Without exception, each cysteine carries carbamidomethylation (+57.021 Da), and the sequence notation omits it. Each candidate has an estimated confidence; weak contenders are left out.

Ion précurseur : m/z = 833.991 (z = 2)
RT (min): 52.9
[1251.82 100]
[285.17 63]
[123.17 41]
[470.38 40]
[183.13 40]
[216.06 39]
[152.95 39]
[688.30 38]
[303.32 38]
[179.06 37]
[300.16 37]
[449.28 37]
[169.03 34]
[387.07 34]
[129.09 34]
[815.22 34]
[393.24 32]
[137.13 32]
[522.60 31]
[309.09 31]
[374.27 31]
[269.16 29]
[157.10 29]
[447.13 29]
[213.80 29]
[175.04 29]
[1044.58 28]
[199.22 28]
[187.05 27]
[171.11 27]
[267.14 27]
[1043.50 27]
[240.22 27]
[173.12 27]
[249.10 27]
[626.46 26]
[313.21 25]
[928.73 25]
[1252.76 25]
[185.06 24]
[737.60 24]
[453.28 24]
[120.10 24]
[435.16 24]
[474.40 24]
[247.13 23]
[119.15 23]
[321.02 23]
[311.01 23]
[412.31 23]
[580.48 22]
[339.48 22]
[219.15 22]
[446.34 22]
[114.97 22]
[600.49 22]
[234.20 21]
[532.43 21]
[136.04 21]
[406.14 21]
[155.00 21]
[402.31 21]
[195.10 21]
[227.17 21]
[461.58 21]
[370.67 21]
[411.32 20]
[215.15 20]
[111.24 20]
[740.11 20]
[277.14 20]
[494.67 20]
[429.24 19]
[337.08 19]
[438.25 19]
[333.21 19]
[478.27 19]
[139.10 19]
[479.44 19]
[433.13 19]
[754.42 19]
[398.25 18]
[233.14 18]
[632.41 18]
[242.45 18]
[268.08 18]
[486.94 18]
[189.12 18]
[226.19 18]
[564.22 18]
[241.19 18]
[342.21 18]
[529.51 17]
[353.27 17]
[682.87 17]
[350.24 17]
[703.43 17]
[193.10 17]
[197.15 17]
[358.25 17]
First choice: NTSLPILDNVLINIK
P(correct): 0.90
Formula: C75H131N19O23; Calculated monoisotopic mass: 1665.9665 Da; Intensity explained: 17%; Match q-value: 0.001; Precursor neutral mass: 1665.967 Da; Order taken from the database: N1-T2, P5-I6, D8-V10, N13-K15
Matched peaks: 374.27: y_3, 600.49: y_5, 928.73: y_8, 1251.82: y_11, 216.06: b_2, 303.32: b_3, 626.46: b_6, 129.09: y_1-H2O, 199.22: b_2-NH3, 285.17: b_3-H2O, 398.25: b_4-H2O, 1252.76: y_11 M+1

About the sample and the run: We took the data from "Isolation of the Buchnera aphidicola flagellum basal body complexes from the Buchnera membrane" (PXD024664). The origin of the sample is Buchnera aphidicola str. APS (Acyrthosiphon pisum). Experimental condition: strain: APS (symbiont of Acyrthosiphon pisum); material: Buchnera cells isolated from pea aphids; host: Acyrthosiphon pisum line LSR1, 4th instar. The digestion used trypsin. The instrument used was Orbitrap Fusion. Fragment tolerance: 0.5 m/z.